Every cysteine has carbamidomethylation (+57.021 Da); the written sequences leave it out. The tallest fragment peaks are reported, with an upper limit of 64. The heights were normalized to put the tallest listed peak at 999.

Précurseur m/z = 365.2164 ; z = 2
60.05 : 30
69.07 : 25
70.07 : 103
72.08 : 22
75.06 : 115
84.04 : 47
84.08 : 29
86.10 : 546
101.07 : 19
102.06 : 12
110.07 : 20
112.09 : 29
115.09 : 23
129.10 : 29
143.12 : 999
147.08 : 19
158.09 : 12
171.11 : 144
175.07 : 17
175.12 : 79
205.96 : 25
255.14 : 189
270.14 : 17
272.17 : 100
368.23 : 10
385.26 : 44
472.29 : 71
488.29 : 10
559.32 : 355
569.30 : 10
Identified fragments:
mz,ion
143.12,a2
86.10,immonium L/I
559.32,y5
255.14,y2-NH3
171.11,b2
70.07,immonium P
272.17,y2
175.12,y1
472.29,y4
385.26,y3
60.05,immonium S
112.09,immonium R-NH3
147.08,int. SS-CO
175.07,int. SS
158.09,y1-NH3
368.23,y3-NH3
Plausible peptides:
  GISSLPR 0.99
Mods: none
Theoretical neutral mass: 728.4181 Da
Mass error: +0.2 ppm
Share of listed intensity explained: 87%
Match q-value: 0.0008
Species: Homo sapiens
Residues whose order the peaks leave open: G1-I2

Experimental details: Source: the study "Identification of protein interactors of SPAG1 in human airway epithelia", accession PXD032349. The sample material stems from Homo sapiens. Digested with trypsin. Fragmentation by HCD; spectra measured on Q Exactive HF.